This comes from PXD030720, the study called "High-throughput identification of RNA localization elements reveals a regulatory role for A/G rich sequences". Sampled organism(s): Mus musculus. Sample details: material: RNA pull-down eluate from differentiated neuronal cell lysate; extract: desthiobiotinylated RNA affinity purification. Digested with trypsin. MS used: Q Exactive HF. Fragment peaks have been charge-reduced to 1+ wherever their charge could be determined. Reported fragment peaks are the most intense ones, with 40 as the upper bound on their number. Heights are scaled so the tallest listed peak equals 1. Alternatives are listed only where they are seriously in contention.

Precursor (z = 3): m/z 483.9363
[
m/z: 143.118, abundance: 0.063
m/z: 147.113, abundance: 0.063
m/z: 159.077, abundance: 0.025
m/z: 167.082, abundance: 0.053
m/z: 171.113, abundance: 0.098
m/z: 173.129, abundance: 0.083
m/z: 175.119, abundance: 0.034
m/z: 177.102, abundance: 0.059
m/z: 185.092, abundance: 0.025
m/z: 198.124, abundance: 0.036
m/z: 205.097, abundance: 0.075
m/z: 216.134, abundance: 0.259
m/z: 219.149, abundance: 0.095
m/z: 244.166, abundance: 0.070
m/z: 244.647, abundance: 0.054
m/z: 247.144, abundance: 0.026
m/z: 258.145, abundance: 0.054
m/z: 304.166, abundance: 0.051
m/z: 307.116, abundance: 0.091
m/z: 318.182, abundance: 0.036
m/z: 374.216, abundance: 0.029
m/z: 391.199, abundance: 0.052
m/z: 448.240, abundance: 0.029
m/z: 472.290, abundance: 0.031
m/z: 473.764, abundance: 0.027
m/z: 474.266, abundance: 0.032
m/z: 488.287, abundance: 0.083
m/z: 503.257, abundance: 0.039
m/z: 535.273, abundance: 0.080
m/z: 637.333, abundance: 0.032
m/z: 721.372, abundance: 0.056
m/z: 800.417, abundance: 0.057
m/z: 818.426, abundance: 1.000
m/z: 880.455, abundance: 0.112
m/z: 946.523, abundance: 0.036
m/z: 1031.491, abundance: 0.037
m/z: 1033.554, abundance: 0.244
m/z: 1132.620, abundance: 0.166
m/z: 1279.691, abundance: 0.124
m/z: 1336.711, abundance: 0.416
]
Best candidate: LGFVSKPSVSATEK
Estimated confidence: 0.99
Mods: none | Elemental formula: C65H108N16O21 | Precursor error: -0.3 ppm | Bond coverage: 10 of 13 | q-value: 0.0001 | From protein: RNA-binding protein 26 (Rbm26, Q6NZN0) | Residues whose order the peaks leave open: S8-V9, A11-E13
Fragment annotation: {"a2": 143.118, "y1": 147.113, "SA internal": 159.077, "PS-H2O internal": 167.082, "b2": 171.113, "GF-CO internal": 177.102, "PS internal": 185.092, "SK-H2O internal": 198.124, "GF internal": 205.097, "SK internal": 216.134, "FV-CO internal": 219.149, "FV internal": 247.144, "y2-H2O": 258.145, "GFV internal": 304.166, "b3": 318.182, "GFVS internal": 391.199, "y4": 448.240, "y9 2+": 473.764, "y9 2+ isotope": 474.266, "y5": 535.273, "y7": 721.372, "y8-H2O": 800.417, "y8": 818.426, "y9": 946.523, "y10": 1033.554, "y11": 1132.620, "y12": 1279.691, "y13": 1336.711}